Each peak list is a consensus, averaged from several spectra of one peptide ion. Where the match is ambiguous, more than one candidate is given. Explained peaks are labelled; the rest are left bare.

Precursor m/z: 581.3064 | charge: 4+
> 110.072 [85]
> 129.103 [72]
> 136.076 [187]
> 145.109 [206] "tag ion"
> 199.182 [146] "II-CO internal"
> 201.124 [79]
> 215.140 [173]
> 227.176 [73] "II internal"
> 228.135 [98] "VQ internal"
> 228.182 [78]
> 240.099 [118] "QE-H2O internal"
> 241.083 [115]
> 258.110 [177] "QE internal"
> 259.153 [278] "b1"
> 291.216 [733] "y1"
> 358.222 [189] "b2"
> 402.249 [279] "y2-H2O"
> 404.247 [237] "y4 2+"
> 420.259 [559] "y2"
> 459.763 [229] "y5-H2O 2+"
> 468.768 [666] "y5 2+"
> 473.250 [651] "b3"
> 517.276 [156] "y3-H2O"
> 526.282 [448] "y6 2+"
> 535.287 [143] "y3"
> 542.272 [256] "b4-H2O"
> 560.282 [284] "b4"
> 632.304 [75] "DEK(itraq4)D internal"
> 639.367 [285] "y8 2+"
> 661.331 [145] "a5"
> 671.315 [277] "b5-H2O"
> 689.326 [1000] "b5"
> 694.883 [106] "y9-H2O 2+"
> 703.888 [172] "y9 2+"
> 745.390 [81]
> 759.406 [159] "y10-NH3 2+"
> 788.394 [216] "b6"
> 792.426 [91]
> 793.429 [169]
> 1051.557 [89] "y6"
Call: (itraq4)-NVDSEVQEIIDEK(itraq4)DEK(itraq4)
Reliability: 99%
Chemical formula: C90[13C]9H164N23[15N]3O37 | Calculated monoisotopic mass: 2321.1964 Da

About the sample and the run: The sample originates from Plasmodium falciparum. Fragmentation = HCD.